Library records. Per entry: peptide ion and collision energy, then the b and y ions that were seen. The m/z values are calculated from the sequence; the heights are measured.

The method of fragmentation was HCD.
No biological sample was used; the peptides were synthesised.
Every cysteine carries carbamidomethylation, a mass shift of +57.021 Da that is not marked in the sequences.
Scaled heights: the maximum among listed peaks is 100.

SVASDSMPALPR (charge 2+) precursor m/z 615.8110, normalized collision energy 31
175.119 3 "y1"
187.108 55 "b2"
258.145 17 "b3"
272.172 23 "y2"
342.697 1 "y6^2"
345.177 3 "b4"
385.256 4 "y3"
443.726 1 "y8^2"
456.293 3 "y4"
460.204 2 "b5"
547.236 2 "b6"
553.346 100 "y5"
678.276 1 "b7"
684.386 15 "y6"
771.418 35 "y7"
886.445 26 "y8"
959.450 1 "b10"
973.477 43 "y9"
1044.514 62 "y10"

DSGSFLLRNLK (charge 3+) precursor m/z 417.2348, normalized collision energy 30
147.113 39 "y1"
203.066 22 "b2"
260.197 7 "y2"
265.674 1 "y4^2"
322.216 7 "y5^2"
374.240 5 "y3"
378.758 31 "y6^2"
452.292 50 "y7^2"
495.808 52 "y8^2"
524.319 100 "y9^2"
530.341 33 "y4"
552.296 4 "b10^2"
567.835 22 "y10^2"
643.425 52 "y5"
756.509 42 "y6"
903.577 13 "y7"

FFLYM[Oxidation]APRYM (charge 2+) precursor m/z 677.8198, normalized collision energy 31
150.058 1 "y1"
295.144 100 "b2"
313.122 2 "y2"
392.678 3 "y6^2"
408.228 20 "b3"
469.223 4 "y3"
474.209 9 "y7^2"
530.751 3 "y8^2"
566.276 42 "y4"
571.292 3 "b4"
604.286 1 "y9^2"
637.313 49 "y5"
784.348 50 "y6"
789.364 1 "b6"
947.411 55 "y7"
1060.495 38 "y8"
1207.564 4 "y9"

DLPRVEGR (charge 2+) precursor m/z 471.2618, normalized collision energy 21
175.119 2 "y1"
229.118 2 "b2"
232.140 18 "y2"
357.206 10 "y6^2"
413.748 100 "y7^2"
460.251 1 "y4"
710.383 18 "b6"
767.405 2 "b7"

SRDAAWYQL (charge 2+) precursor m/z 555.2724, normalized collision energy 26
132.102 12 "y1"
244.140 2 "b2"
260.160 16 "y2"
344.164 8 "b6^2"
423.224 8 "y3"
425.696 15 "b7^2"
430.204 2 "b4"
489.725 8 "b8^2"
501.242 21 "b5"
687.321 100 "b6"
850.384 71 "b7"
866.404 3 "y7"
978.443 22 "b8"

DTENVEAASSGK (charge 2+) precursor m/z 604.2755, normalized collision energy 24
147.113 3 "y1"
204.134 5 "y2"
217.082 28 "b2"
291.166 10 "y3"
346.124 9 "b3"
378.198 22 "y4"
449.235 17 "y5"
460.167 20 "b4"
496.238 11 "y10^2"
520.273 35 "y6"
546.762 6 "y11^2"
559.236 31 "b5"
649.315 100 "y7"
688.278 5 "b6"
748.384 28 "y8"
759.316 3 "b7"
830.353 3 "b8"
862.427 44 "y9"
917.385 2 "b9"
991.469 23 "y10"

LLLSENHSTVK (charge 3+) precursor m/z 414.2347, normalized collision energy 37
147.113 100 "y1"
227.175 53 "b2"
246.181 26 "y2"
286.164 6 "y5^2"
343.185 15 "y6^2"
347.229 16 "y3"
407.706 6 "y7^2"
434.261 64 "y4"
451.222 42 "y8^2"
507.764 7 "y9^2"
571.320 39 "y5"
685.363 36 "y6"
814.405 19 "y7"
901.437 71 "y8"
1014.521 6 "y9"

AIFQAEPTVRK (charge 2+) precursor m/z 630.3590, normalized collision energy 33
147.113 2 "y1"
185.128 29 "b2"
300.695 4 "y5^2"
303.214 6 "y2"
332.197 8 "b3"
400.735 1 "y7^2"
402.282 3 "y3"
460.255 3 "b4"
464.764 4 "y8^2"
503.330 4 "y4"
531.293 3 "b5"
538.298 14 "y9^2"
594.840 1 "y10^2"
600.383 100 "y5"
660.335 1 "b6"
729.425 35 "y6"
800.462 89 "y7"
928.521 33 "y8"
1075.589 30 "y9"